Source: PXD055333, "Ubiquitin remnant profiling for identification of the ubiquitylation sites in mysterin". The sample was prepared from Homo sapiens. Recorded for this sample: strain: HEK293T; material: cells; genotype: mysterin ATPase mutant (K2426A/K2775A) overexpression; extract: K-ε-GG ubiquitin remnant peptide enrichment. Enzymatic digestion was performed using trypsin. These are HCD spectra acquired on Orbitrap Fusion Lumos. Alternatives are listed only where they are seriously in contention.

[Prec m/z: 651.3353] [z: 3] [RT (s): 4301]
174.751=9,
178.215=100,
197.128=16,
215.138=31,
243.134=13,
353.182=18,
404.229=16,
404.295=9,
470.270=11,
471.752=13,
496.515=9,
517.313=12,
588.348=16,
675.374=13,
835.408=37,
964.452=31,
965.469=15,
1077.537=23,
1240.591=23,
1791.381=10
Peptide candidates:
* EIGAVK(+114.04)YLEC(+57.02)SALTQR	99%
Modifications: a diglycine remnant of ubiquitin on K6 and carbamidomethylation on C10; Error: +0.4 ppm; Intensity explained: 57%; Bonds covered: 10 of 15; Protein match: Ras-related C3 botulinum toxin substrate 1 (RAC1, P63000); Stretches of unproven order: E1-I2, G3-V5, T14-R16
Fragment ions:
- 215.138: a2
- 243.134: b2
- 353.182: b4-18
- 404.229: y3
- 470.270: b5
- 517.313: y4
- 588.348: y5
- 675.374: y6
- 835.408: y7
- 964.452: y8
- 1077.537: y9
- 1240.591: y10